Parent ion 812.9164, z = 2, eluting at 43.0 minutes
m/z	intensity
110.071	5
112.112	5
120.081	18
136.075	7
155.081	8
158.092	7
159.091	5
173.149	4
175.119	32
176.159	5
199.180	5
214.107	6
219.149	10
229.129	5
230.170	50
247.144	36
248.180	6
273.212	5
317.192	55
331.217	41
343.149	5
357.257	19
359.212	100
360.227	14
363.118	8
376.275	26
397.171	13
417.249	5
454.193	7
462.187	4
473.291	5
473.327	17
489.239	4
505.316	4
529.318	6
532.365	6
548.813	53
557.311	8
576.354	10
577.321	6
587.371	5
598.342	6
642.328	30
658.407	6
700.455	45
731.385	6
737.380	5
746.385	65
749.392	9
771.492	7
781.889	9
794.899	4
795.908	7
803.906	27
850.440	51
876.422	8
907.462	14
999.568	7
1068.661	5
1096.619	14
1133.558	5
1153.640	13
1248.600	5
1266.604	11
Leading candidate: [TMT6plex]-EPTW[Dioxidation]TFIGDAAR [0.90]
Modifications: a TMT 6/10/11-plex tag on the N-terminus and dioxidation on W4 | Elemental formula: C70[13C]4H110N17[15N]O23 | Theoretical neutral mass: 1623.8096 Da | Intensity explained: 45% | Measured neutral mass: 1623.818 Da
Ions assigned: 359.212 -> b(1)+, 317.192 -> y(3)+, 850.440 -> y(8)+, 230.170 -> cleaved tag, 331.217 -> a(1)+, 175.119 -> y(1)+, 803.906 -> precursor-H2O++, 120.081 -> F immonium, 1266.604 -> y(11)+, 749.392 -> y(7)+, 557.311 -> b(3)+, 876.422 -> b(5)+, 158.092 -> y(1)-NH3+, 529.318 -> a(3)+, 731.385 -> y(7)-H2O+, 159.091 -> W immonium, 1248.600 -> y(11)-H2O+, 229.129 -> y(2)-NH3+, 489.239 -> y(5)+

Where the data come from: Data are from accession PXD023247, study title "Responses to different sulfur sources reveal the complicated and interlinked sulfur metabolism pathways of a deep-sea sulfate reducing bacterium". Source species: Oceanidesulfovibrio marinus. Sample conditions: run type: fraction series; strain: CS1; material: cells. Proteolysis: trypsin. The measurements used Q Exactive Plus as the mass spectrometer and HCD for fragmentation.